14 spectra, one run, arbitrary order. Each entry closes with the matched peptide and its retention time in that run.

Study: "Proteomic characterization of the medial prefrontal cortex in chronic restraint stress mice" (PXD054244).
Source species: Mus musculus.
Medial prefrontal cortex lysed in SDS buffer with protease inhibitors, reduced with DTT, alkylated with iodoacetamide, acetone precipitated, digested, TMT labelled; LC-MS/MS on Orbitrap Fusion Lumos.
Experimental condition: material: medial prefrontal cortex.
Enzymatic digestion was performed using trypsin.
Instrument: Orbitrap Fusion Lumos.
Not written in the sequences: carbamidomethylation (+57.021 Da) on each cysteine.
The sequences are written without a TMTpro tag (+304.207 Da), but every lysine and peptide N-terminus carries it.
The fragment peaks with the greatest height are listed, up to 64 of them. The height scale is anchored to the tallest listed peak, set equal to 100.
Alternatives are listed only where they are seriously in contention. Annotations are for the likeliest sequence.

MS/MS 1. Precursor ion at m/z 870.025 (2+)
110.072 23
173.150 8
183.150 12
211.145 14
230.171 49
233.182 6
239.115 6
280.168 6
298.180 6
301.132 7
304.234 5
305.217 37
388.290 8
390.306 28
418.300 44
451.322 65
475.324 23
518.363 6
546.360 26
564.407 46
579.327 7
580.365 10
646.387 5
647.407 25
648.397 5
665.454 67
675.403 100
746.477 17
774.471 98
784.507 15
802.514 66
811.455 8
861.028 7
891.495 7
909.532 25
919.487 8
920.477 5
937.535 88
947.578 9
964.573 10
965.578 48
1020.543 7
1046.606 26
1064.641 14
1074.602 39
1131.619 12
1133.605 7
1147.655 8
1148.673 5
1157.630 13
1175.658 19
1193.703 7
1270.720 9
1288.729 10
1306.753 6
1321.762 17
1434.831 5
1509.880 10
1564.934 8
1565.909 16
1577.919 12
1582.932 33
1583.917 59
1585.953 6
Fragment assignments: 675.40 [b(4)+] | 774.47 [b(5)+] | 937.54 [b(6)+] | 665.45 [y(3)+] | 802.51 [y(4)+] | 451.32 [y(1)+] | 965.58 [y(5)+] | 564.41 [y(2)+] | 418.30 [b(1)+] | 1074.60 [b(7)+] | 305.22 [tag ion] | 390.31 [a(1)+] | 1046.61 [a(7)+] | 546.36 [b(3)+] | 647.41 [a(4)+] | 110.07 [H immonium] | 475.32 [b(2)+] | 746.48 [a(5)+] | 784.51 [y(4)-H2O+] | 1064.64 [y(6)+] | 1157.63 [b(8)-H2O+] | 1288.73 [b(9)+] | 1270.72 [b(9)-H2O+] | 301.13 [int. YH] | 861.03 [parent-H2O++] | 518.36 [a(3)+] | 239.12 [int. HT]
Candidates: {"LGAEVYHTLK": "very strong"}
Retention time: 38.4 min

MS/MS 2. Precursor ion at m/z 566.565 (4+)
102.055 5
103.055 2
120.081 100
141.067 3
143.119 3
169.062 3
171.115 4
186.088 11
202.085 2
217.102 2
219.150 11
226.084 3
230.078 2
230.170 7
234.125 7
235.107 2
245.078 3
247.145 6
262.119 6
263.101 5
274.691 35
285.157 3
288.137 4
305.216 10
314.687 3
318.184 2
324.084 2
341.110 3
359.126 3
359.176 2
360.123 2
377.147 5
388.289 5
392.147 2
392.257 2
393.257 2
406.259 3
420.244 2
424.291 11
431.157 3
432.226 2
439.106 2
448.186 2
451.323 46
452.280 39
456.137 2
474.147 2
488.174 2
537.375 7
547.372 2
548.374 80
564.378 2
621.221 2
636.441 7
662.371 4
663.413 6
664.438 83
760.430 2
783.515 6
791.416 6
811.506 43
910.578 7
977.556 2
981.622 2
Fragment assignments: 120.08 [F immonium] | 664.44 [b(3)+] | 548.37 [y(2)+] | 451.32 [y(1)+] | 811.51 [b(4)+] | 452.28 [b(1)+] | 274.69 [y(2)++] | 219.15 [int. VF-CO] | 424.29 [a(1)+] | 186.09 [int. AN] | 305.22 [tag ion] | 537.38 [a(2)+] | 636.44 [a(3)+] | 234.13 [int. NF-CO] | 910.58 [b(5)+] | 783.52 [a(4)+] | 247.15 [int. VF] | 262.12 [int. NF] | 263.10 [int. FD] | 102.06 [E immonium] | 377.15 [int. NFD] | 171.12 [int. VA] | 245.08 [int. DE] | 285.16 [int. VAN] | 143.12 [int. VA-CO] | 474.15 [int. DEND] | 230.08 [int. ND] | 981.62 [b(6)+] | 392.15 [int. FDE] | 235.11 [int. FD-CO] | 318.18 [int. FVA] | 432.23 [int. FVAN] | 448.19 [int. ANFD] | 202.09 [int. ND-CO]
Candidates: {"FLVFVANFDENDPK": "very strong"}
Retention time: 58.8 min

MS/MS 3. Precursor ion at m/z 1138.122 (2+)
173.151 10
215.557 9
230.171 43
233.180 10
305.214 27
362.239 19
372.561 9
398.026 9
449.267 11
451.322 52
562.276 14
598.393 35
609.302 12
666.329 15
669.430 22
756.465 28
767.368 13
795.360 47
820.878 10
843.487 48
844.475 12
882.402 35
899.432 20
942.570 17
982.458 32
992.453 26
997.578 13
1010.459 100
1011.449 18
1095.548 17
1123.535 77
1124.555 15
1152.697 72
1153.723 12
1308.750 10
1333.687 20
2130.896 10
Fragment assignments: 1010.46 [b(7)+] | 1123.54 [b(8)+] | 1152.70 [y(8)+] | 451.32 [y(1)+] | 843.49 [y(5)+] | 795.36 [b(5)+] | 882.40 [b(6)+] | 598.39 [y(2)+] | 982.46 [a(7)+] | 756.47 [y(4)+] | 305.21 [tag ion] | 992.45 [b(7)-H2O+] | 669.43 [y(3)+] | 1333.69 [b(10)+] | 362.24 [b(1)+] | 942.57 [y(6)+] | 1095.55 [a(8)+] | 666.33 [b(4)+] | 767.37 [a(5)+] | 609.30 [b(3)+] | 449.27 [b(2)+]
Candidates: {"GSCGESQLPLVSSAFK": "very strong"}
Retention time: 46.2 min

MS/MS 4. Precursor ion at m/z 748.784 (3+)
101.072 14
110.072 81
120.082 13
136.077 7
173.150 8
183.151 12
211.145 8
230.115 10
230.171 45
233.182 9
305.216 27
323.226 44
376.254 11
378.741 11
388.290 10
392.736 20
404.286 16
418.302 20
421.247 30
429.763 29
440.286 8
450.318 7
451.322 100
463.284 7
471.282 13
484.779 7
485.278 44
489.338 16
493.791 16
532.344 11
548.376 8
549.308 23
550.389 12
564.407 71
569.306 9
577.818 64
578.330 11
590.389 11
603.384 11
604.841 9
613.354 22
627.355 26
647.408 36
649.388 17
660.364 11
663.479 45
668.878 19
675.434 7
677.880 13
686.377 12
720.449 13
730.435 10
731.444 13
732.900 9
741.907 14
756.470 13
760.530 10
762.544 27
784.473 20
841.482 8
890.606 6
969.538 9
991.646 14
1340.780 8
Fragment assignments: 451.32 [y(1)+] | 110.07 [H immonium] | 564.41 [y(2)+] | 577.82 [b(9)++] | 663.48 [y(3)+] | 485.28 [b(7)++] | 647.41 [b(4)+] | 421.25 [b(6)++] | 305.22 [tag ion] | 762.54 [y(4)+] | 627.36 [b(10)++] | 549.31 [b(8)++] | 418.30 [b(1)+] | 784.47 [b(5)+] | 392.74 [b(5)++] | 668.88 [b(11)-H2O++] | 489.34 [b(2)+] | 101.07 [Q immonium] | 741.91 [b(12)++] | 991.65 [y(6)+] | 677.88 [b(11)++] | 756.47 [a(5)+] | 590.39 [b(3)+] | 230.12 [int. TQ] | 569.31 [b(9)-NH3++] | 732.90 [b(12)-H2O++] | 969.54 [b(7)+] | 440.29 [int. QVVL] | 841.48 [b(6)+] | 890.61 [y(5)+]
Candidates: {"IATGHGQQGVTQVVLK": "very strong"}
Retention time: 32.2 min

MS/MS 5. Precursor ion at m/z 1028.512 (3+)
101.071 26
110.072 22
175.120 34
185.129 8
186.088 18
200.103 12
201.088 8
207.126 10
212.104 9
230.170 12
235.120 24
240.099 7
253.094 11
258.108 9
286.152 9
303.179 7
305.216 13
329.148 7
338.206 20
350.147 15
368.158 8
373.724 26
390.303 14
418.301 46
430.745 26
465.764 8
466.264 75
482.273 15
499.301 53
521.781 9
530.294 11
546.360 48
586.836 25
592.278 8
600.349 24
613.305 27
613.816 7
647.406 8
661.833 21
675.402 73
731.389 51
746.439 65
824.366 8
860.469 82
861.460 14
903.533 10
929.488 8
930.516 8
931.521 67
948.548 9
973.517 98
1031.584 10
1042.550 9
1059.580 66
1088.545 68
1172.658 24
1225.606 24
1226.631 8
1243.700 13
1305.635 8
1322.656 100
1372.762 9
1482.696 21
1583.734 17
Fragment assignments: 1322.66 [y(11)+] | 973.52 [y(8)+] | 675.40 [b(3)+] | 1088.55 [y(9)+] | 931.52 [b(6)+] | 1059.58 [b(7)+] | 746.44 [b(4)+] | 499.30 [y(4)+] | 731.39 [y(6)+] | 546.36 [b(2)+] | 418.30 [b(1)+] | 175.12 [y(1)+] | 613.31 [y(10)++] | 101.07 [Q immonium] | 600.35 [y(5)+] | 235.12 [int. PH] | 1172.66 [b(8)+] | 1225.61 [y(10)+] | 110.07 [H immonium] | 1482.70 [y(12)+] | 661.83 [y(11)++] | 186.09 [int. AN] | 1583.73 [y(13)+] | 350.15 [int. PHD] | 482.27 [y(4)-NH3+] | 390.30 [a(1)+] | 1243.70 [b(9)+] | 305.22 [tag ion] | 200.10 [int. AQ] | 253.09 [int. HD] | 1031.58 [a(7)+] | 207.13 [int. PH-CO] | 258.11 [int. QE] | 286.15 [y(2)-NH3+] | 1042.55 [b(7)-NH3+] | 201.09 [int. EA] | 647.41 [a(3)+] | 185.13 [int. LA] | 1305.64 [y(11)-NH3+] | 592.28 [int. PHDLE] | 329.15 [int. QEA] | 303.18 [y(2)+] | 240.10 [int. QE-H2O]
Candidates: {"LQEANAQLAEQTCPHDLEMTPVQR": "very strong"}
Retention time: 37.3 min

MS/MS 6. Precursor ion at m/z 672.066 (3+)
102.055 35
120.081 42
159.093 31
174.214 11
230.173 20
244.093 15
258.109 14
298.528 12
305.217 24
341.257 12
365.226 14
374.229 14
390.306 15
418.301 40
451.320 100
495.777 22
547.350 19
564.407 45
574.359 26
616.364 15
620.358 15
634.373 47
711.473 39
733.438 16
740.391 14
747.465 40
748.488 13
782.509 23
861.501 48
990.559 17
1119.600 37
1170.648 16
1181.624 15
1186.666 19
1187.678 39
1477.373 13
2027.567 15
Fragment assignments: 451.32 [y(1)+] | 861.50 [b(5)+] | 634.37 [b(3)+] | 564.41 [y(2)+] | 120.08 [F immonium] | 418.30 [b(1)+] | 747.47 [b(4)+] | 711.47 [y(3)+] | 1119.60 [b(7)+] | 102.06 [E immonium] | 305.22 [tag ion] | 782.51 [y(4)+] | 547.35 [b(2)+] | 990.56 [b(6)+] | 244.09 [int. NE] | 616.36 [b(3)-H2O+] | 390.31 [a(1)+]
Candidates: {"IESLNEEIAFLK": "very strong"}
Retention time: 56.3 min

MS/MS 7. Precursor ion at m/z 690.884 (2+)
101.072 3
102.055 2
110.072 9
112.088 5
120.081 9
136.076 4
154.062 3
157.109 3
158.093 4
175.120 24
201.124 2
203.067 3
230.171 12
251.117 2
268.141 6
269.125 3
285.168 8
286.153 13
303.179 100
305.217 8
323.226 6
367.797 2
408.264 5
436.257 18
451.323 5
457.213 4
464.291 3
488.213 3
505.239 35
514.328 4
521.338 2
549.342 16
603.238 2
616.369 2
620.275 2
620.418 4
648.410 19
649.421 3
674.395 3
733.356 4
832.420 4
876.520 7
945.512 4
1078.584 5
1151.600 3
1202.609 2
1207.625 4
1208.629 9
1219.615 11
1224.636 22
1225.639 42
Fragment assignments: 303.18 [y(2)+] | 505.24 [y(4)+] | 175.12 [y(1)+] | 648.41 [b(3)+] | 436.26 [b(1)+] | 549.34 [b(2)+] | 286.15 [y(2)-NH3+] | 285.17 [y(2)-H2O+] | 305.22 [tag ion] | 876.52 [b(5)+] | 1078.58 [b(7)+] | 408.26 [a(1)+] | 112.09 [R-NH3 immonium] | 832.42 [y(7)+] | 945.51 [y(8)+] | 620.42 [a(3)+] | 158.09 [y(1)-NH3+] | 733.36 [y(6)+] | 101.07 [Q immonium] | 203.07 [int. DS] | 157.11 [y(1)-H2O+] | 488.21 [y(4)-NH3+] | 603.24 [y(5)-NH3+]
Candidates: {"MLVLDSDQR": "very strong"}
Retention time: 38.7 min

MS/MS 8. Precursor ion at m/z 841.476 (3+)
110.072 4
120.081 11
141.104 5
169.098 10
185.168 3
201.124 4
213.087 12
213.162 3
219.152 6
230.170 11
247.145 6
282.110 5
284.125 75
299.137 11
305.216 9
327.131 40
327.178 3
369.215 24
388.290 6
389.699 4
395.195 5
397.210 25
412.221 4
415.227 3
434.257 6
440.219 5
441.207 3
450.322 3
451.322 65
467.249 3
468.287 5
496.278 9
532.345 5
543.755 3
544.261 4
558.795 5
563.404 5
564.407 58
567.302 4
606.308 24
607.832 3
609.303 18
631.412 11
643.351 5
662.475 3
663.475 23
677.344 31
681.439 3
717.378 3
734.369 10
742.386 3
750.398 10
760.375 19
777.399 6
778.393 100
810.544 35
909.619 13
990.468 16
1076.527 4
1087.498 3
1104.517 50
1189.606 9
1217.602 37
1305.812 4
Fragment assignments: 778.39 [b(5)+] | 284.13 [int. PAD] | 451.32 [y(1)+] | 564.41 [y(2)+] | 1104.52 [b(8)+] | 327.13 [int. PDN] | 1217.60 [b(9)+] | 810.54 [y(4)+] | 677.34 [b(4)+] | 397.21 [int. IPAD] | 606.31 [b(3)+] | 663.48 [y(3)+] | 760.38 [b(5)-H2O+] | 990.47 [b(7)+] | 909.62 [y(5)+] | 213.09 [int. PD] | 120.08 [F immonium] | 750.40 [a(5)+] | 169.10 [int. PA] | 496.28 [int. PADIV] | 1189.61 [a(9)+] | 305.22 [tag ion] | 219.15 [int. VF-CO] | 247.15 [int. VF] | 434.26 [b(1)+] | 643.35 [int. PADIVF] | 440.22 [int. PDNI] | 141.10 [int. PA-CO] | 1076.53 [a(8)+] | 1305.81 [y(9)+] | 213.16 [int. IV] | 1087.50 [b(8)-NH3+]
Candidates: {"EGDATPDNIPADIVFVLK": "very strong"}
Retention time: 58.6 min

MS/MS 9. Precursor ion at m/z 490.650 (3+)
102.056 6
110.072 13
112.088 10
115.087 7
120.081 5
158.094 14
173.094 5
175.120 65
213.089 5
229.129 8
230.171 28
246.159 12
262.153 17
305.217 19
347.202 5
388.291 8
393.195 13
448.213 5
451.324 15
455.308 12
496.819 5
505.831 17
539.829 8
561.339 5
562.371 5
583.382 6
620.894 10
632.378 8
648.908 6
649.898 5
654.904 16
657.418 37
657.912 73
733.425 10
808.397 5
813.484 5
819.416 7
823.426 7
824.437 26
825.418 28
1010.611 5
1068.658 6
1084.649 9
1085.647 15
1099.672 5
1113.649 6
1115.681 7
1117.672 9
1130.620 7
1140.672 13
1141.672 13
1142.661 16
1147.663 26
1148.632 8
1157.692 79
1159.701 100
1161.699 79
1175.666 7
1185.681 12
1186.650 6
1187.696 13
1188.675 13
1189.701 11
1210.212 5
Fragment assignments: 175.12 [y(1)+] | 305.22 [tag ion] | 505.83 [b(4)++] | 158.09 [y(1)-NH3+] | 455.31 [b(3)++] | 246.16 [y(2)+] | 733.43 [y(7)+] | 112.09 [R-NH3 immonium] | 632.38 [y(6)+] | 229.13 [y(2)-NH3+] | 561.34 [y(5)+] | 562.37 [b(5)++] | 347.20 [y(3)+]
Candidates: {"KTATITAR": "very strong"}
Retention time: 21.8 min

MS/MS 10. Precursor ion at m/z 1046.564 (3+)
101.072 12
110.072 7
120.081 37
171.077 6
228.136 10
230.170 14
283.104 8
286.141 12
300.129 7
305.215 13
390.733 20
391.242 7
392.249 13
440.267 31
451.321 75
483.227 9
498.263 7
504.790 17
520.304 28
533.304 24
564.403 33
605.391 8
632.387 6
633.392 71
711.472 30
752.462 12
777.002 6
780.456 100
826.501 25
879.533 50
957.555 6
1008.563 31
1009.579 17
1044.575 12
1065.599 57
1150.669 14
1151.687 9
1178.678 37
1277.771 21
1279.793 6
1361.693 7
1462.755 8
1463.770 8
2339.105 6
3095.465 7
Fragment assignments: 780.46 [b(4)+] | 451.32 [y(1)+] | 633.39 [b(3)+] | 1065.60 [b(7)+] | 879.53 [b(5)+] | 1178.68 [b(8)+] | 120.08 [F immonium] | 564.40 [y(2)+] | 1008.56 [b(6)+] | 711.47 [y(3)+] | 520.30 [b(2)+] | 826.50 [y(4)+] | 392.25 [b(1)+] | 305.22 [tag ion] | 752.46 [a(4)+] | 1044.58 [y(6)+] | 101.07 [Q immonium] | 286.14 [int. VEG] | 228.14 [int. VQ] | 605.39 [a(3)+] | 1463.77 [y(10)+ 13C] | 1462.76 [y(10)+] | 1361.69 [y(9)+] | 300.13 [int. QGN] | 957.56 [y(5)+]
Candidates: {"SQLFVEGLVQGNVTSTESMDFLK": "very strong"}
Retention time: 59.7 min

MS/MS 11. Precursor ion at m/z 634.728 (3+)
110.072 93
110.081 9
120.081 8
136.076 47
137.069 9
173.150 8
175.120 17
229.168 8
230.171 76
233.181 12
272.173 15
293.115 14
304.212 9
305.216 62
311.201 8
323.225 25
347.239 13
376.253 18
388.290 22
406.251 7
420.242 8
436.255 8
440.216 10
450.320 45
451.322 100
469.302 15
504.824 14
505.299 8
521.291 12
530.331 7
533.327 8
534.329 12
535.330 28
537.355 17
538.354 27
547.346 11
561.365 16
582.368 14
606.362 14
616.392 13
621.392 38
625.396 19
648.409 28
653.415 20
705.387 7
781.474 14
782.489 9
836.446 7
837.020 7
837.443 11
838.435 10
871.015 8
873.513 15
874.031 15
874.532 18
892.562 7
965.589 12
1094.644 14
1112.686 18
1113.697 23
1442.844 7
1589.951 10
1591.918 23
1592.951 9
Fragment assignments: 451.32 [y(1)+] | 305.22 [tag ion] | 625.40 [b(6)++] | 376.25 [b(1)+] | 561.37 [b(5)++] | 469.30 [b(3)++] | 504.82 [b(4)++] | 582.37 [y(2)+] | 616.39 [b(6)-H2O++] | 965.59 [y(6)+]
Candidates: {"AKEALQAMK": "very strong"}
Retention time: 33.6 min

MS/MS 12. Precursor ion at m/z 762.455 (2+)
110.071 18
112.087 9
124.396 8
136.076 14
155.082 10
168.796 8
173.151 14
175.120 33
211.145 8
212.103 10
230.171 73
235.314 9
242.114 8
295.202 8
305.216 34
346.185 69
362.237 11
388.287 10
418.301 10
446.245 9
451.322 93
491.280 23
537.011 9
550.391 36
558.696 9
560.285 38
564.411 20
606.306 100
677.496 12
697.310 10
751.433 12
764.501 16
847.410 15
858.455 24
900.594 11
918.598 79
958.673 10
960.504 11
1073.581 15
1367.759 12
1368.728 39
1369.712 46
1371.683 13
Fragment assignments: 606.31 [b(3)+] | 451.32 [y(1)+] | 918.60 [y(6)+] | 305.22 [tag ion] | 491.28 [b(2)+] | 564.41 [y(2)+] | 1073.58 [b(8)+] | 847.41 [b(6)+] | 677.50 [y(3)+] | 362.24 [b(1)+] | 960.50 [b(7)+] | 900.59 [y(6)-H2O+] | 242.11 [int. PGS]
Candidates: {"GEDPGSLIK": "very strong"}
Retention time: 34.8 min

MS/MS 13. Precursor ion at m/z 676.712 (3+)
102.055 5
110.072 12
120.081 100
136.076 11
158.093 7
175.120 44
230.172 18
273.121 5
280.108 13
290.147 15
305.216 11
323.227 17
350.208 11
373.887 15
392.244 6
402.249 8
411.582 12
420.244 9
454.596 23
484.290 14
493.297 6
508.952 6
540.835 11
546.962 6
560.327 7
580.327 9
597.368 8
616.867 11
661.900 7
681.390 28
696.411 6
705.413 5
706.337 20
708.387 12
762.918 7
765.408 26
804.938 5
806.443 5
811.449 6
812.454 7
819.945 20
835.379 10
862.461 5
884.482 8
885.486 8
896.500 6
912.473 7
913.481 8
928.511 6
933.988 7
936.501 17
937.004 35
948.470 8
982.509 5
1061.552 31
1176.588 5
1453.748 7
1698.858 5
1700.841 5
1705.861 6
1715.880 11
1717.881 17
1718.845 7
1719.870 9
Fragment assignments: 175.12 [y(1)+] | 1061.55 [y(9)+] | 706.34 [y(6)+] | 290.15 [y(2)+] | 484.29 [b(3)++] | 540.84 [b(4)++] | 305.22 [tag ion] | 835.38 [y(7)+] | 420.24 [b(1)+] | 597.37 [b(5)++] | 948.47 [y(8)+] | 661.90 [b(6)++] | 158.09 [y(1)-NH3+] | 696.41 [b(7)-H2O++] | 392.24 [a(1)+] | 102.06 [E immonium] | 1176.59 [y(10)+] | 705.41 [b(7)++] | 273.12 [y(2)-NH3+] | 804.94 [y(11)++]
Candidates: {"DKDLIESLSEDR": "very strong"}
Retention time: 40.8 min

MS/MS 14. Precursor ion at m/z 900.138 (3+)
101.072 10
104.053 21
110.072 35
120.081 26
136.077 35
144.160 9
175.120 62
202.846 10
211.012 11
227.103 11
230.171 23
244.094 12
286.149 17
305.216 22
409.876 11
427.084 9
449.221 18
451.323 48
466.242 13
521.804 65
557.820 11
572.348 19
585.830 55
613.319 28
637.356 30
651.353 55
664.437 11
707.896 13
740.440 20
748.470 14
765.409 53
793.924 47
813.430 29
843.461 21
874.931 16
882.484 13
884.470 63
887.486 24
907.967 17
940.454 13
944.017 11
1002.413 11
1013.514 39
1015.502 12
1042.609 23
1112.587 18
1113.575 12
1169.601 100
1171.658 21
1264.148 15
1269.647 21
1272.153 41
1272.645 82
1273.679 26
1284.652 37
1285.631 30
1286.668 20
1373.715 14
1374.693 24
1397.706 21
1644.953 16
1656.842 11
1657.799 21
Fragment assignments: 1169.60 [y(10)+] | 521.80 [b(7)++] | 884.47 [y(7)+] | 175.12 [y(1)+] | 651.35 [b(10)++] | 585.83 [b(9)++] | 765.41 [b(12)++] | 793.92 [b(13)++] | 1013.51 [y(8)+] | 1284.65 [b(10)-NH3+] | 136.08 [Y immonium] | 813.43 [y(6)+] | 613.32 [y(4)+] | 120.08 [F immonium] | 1042.61 [b(7)+] | 305.22 [tag ion] | 843.46 [b(14)++] | 104.05 [M immonium] | 1397.71 [y(12)+] | 740.44 [b(4)-NH3+] | 572.35 [b(2)-NH3+] | 1112.59 [y(9)+] | 449.22 [y(3)-NH3+] | 286.15 [y(2)-NH3+] | 907.97 [b(15)++] | 707.90 [b(11)++] | 466.24 [y(3)+] | 244.09 [int. GDA] | 1656.84 [y(15)+] | 101.07 [Q immonium]
Candidates: {"QRPALGDAGMLDGVEASLFYQR": "very strong"}
Retention time: 51.1 min